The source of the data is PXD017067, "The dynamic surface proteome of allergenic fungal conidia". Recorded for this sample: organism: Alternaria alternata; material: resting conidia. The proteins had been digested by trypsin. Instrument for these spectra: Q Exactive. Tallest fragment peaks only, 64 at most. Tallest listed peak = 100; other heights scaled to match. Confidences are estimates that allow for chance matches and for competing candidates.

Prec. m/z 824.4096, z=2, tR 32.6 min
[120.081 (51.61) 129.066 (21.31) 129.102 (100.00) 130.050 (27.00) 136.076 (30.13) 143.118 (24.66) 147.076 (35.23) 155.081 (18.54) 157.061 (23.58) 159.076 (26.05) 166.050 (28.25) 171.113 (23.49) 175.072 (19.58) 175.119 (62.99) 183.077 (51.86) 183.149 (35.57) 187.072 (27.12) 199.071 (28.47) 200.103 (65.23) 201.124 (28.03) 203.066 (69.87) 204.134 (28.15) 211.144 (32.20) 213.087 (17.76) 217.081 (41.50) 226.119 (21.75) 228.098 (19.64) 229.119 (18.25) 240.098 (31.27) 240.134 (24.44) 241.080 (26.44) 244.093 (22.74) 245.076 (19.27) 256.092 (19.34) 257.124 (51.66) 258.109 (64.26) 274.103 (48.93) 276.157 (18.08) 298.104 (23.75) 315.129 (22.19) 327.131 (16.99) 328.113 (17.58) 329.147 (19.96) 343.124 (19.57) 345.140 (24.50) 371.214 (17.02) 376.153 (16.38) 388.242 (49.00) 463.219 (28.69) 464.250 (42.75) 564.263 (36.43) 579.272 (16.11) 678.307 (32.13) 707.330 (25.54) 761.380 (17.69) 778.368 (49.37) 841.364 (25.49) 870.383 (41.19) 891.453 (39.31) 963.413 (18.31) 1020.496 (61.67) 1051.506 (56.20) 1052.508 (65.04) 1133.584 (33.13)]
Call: GLSEQIELAQDTSTR
Est. probability: 99%
Modified residues: none; Calculated mass: 1646.8111 Da; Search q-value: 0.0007; Source protein: ARM repeat-containing protein (AA0117_g940, A0A177DWZ3); Neutral mass: 1646.805 Da; Order not shown by the fragments: G1-L2, S3-Q5, T12-T14
Annotated peaks:
a2: 143.118
b2: 171.113
y1: 175.119
b3-H2O: 240.134
int. AQD: 315.129
int. SEQ-H2O: 327.131
int. SEQ: 345.140
y4: 464.250
y5: 579.272
y6: 707.330
y7: 778.368
y8: 891.453
y9: 1020.496
y10: 1133.584